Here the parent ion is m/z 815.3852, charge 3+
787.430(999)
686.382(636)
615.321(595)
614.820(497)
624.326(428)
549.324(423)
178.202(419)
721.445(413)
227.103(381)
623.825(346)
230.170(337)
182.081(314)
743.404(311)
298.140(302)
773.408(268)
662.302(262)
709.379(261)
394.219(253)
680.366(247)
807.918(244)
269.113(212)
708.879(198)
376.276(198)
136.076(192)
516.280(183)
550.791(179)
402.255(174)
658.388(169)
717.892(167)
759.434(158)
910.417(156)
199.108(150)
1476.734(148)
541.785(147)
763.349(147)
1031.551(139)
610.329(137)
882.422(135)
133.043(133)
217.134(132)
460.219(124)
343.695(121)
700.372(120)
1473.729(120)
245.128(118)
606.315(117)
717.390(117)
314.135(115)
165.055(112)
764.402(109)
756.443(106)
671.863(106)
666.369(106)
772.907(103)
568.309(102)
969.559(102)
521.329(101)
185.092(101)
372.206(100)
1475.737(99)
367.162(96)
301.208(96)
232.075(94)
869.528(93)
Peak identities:
182.08 y1 +Y
269.11 y2 +S
301.21 b1 +(tmt)-A
402.26 b2 +T
549.32 b3 +F
686.38 b4 +H
343.70 b4++
787.43 b5 +T
394.22 b5++
1031.55 b7 +PF
516.28 b7++
623.83 b9++ +SQ
680.37 b10++ +L
708.88 b11++ +G
772.91 b12++ +Q
550.79 b8-H2O++
614.82 b9-H2O++
521.33 a3
658.39 a4
759.43 a5
185.09 internal-SP
199.11 internal-TP
217.13 internal-PF-CO
227.10 internal-PE
232.08 internal-AC(cam)
245.13 internal-PF
298.14 internal-PEA
314.14 internal-SPE
460.22 internal-PFSQ
133.04 imm(C(cam))
136.08 imm(Y)
230.17 whole tag
615.32 b9-H2O++ M+1
624.33 b9++ M+1
709.38 b11++ M+1
Leading candidate: (tmt)-ATFHTPFSQLGQSPEAC(cam)SSY
Probability: 99%
Other possibilities: -
Calculated monoisotopic mass: 2443.1317 Da | Precursor error: +0.8 ppm | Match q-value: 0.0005 | Organism: Mus musculus | Precursor neutral mass: 2443.134 Da | Residues whose order the peaks leave open: P6-F7, S8-Q9, S13-S18

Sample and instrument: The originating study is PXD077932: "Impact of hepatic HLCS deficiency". Material from Mus musculus was analysed. Sample conditions: run type: fraction series; material: liver; genotype: Hlcs floxed; time: 24 h fasted; tmt mix: eGFP-injected control and iCre-injected Hlcs liver knockout; fraction: 6. enzyme=trypsin. Mass spectrometer Orbitrap Fusion Lumos, fragmentation HCD.